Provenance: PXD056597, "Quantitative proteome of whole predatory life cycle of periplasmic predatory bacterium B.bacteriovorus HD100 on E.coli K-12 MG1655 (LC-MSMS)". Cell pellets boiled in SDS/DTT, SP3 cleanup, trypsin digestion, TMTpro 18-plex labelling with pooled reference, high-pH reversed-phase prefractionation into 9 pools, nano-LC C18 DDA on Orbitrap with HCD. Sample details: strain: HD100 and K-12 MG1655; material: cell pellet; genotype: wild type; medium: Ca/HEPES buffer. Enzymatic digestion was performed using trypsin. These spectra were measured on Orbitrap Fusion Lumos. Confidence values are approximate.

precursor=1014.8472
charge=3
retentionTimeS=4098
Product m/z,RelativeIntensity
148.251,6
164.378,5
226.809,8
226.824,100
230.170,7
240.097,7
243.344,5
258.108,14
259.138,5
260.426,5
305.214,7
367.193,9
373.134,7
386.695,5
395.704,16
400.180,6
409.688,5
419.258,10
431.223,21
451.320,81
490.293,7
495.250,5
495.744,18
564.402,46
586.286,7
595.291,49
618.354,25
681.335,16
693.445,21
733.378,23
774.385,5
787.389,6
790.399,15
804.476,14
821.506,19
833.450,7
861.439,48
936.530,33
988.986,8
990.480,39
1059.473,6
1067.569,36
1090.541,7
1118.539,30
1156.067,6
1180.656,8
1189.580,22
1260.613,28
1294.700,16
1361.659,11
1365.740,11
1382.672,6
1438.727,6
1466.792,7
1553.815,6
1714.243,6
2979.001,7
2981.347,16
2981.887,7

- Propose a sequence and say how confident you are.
  [+304.2071]-NAQDGAEQAATQSTANLMDQEIK[+304.2071] [almost certain, 99%]

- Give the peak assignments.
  [(240.097, "int. EQ-H2O"), (258.108, "int. EQ"), (305.214, "cleaved tag"), (373.134, "int. DQE"), (400.180, "int. AEQA"), (419.258, "b1"), (451.320, "y1"), (490.293, "b2"), (564.402, "y2"), (618.354, "b3"), (693.445, "y3"), (733.378, "b4"), (790.399, "b5"), (804.476, "y4-NH3"), (821.506, "y4"), (861.439, "b6"), (936.530, "y5"), (990.480, "b7"), (1067.569, "y6"), (1090.541, "a8"), (1118.539, "b8"), (1180.656, "y7"), (1189.580, "b9"), (1260.613, "b10"), (1294.700, "y8"), (1361.659, "b11"), (1365.740, "y9"), (1466.792, "y10"), (1553.815, "y11")]

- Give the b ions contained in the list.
  b1, b2, b3, b4, b5, b6, b7, b8, b9, b10 and b11.

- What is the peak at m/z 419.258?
  mz=419.258; ion=b1; description=the first residue (N), charge 1+

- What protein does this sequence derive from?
  Uncharacterized protein (Bd0082, Q6MRJ7), residues 332 to 354.